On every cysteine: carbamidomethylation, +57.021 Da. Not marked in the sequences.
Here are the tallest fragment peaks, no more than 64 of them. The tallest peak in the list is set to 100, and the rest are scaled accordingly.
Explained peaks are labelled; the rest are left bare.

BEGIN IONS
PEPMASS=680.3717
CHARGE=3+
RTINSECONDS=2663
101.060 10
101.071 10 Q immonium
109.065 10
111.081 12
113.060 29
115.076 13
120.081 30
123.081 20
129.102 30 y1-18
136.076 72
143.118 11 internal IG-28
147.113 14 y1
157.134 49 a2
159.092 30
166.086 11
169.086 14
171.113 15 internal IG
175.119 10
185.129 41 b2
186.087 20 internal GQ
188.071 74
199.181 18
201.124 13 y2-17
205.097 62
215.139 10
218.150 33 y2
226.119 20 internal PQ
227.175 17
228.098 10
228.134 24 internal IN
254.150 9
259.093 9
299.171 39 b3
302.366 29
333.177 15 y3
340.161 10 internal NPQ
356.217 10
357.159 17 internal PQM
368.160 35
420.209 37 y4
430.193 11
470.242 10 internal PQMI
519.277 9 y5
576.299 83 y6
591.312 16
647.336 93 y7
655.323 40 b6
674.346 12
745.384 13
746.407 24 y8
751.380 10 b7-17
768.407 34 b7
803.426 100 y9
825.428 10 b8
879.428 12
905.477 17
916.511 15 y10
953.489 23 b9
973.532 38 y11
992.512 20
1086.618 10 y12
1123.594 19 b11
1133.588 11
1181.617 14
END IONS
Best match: AINPQMIGQLGLGVAGVSDAK, firm, 99%
Calculated mass: 2038.0881 Da; Error: +2.5 ppm; Share of listed intensity explained: 58%; Cleavages seen: 17 of 20; Measured neutral mass: 2038.093 Da

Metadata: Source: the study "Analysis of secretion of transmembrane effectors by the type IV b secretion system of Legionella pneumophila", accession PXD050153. Sample source (organism): Legionella pneumophila. The enzyme used for digestion was trypsin. The measurements used Q Exactive as the mass spectrometer and HCD for fragmentation.